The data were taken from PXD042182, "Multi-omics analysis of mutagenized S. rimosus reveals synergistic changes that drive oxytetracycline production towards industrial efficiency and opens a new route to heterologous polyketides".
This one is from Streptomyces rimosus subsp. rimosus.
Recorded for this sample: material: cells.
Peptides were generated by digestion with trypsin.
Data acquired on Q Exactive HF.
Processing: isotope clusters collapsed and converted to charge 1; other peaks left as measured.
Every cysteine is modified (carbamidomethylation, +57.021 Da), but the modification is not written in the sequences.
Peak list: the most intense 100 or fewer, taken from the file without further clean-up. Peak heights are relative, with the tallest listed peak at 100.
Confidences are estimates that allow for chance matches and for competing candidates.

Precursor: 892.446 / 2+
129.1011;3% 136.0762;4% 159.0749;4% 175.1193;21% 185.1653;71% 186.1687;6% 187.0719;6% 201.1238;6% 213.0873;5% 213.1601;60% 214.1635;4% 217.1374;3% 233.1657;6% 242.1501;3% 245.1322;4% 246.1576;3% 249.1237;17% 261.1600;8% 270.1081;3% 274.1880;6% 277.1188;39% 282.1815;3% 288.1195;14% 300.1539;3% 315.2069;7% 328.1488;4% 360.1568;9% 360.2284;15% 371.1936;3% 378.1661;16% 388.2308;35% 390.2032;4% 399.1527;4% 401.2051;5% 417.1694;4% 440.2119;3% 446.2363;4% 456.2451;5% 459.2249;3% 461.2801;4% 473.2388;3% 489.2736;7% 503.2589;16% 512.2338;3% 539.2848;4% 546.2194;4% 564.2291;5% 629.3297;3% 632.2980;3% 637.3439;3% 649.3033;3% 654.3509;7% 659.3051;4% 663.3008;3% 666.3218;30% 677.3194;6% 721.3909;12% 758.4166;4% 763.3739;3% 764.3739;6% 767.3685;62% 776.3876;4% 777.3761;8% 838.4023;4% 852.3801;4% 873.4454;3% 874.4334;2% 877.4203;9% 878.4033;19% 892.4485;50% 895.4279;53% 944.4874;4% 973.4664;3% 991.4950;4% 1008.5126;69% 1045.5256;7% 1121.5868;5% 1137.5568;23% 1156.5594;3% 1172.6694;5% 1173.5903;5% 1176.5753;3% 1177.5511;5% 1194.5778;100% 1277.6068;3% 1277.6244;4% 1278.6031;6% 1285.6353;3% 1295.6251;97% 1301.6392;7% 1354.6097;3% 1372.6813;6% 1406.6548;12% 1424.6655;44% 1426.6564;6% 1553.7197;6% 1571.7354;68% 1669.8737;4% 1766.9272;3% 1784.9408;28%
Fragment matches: 136.0762: Y immonium | 159.0749: TG internal | 175.1193: y1 | 185.1653: a2 | 186.1687: a2 M+1 | 187.0719: GE internal | 213.1601: b2 | 214.1635: b2 M+1 | 233.1657: IF-CO internal | 242.1501: LQ internal | 249.1237: FE-CO internal | 261.1600: IF internal | 270.1081: ETG-H2O internal | 274.1880: y2 | 277.1188: FE internal | 288.1195: ETG internal | 300.1539: GEL internal | 360.1568: FET-H2O internal | 360.2284: b3 | 371.1936: ELQ internal | 378.1661: FET internal | 388.2308: y3 | 390.2032: IFE internal | 401.2051: TGEL internal | 461.2801: a4 | 489.2736: b4 | 503.2589: y4 | 629.3297: b6-H2O | 666.3218: y5 | 767.3685: y6 | 776.3876: b7 | 877.4203: y7-H2O | 878.4033: y7-NH3 | 892.4485: prec 2+ | 895.4279: y7 | 991.4950: y8-NH3 | 1008.5126: y8 | 1137.5568: y9 | 1176.5753: y10-H2O | 1177.5511: y10-NH3 | 1194.5778: y10 | 1277.6068: y11-H2O | 1278.6031: y11-NH3 | 1295.6251: y11 | 1406.6548: y12-H2O | 1424.6655: y12 | 1553.7197: y13-H2O | 1571.7354: y13
Best hit: VIFETGELQTYDNVR
Confidence: confident, 99%
Competing matches: none
Intensity explained: 81%
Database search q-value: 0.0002
Species: Streptomyces rimosus
Observed mass: 1782.877 Da
Order not shown by the fragments: V1-I2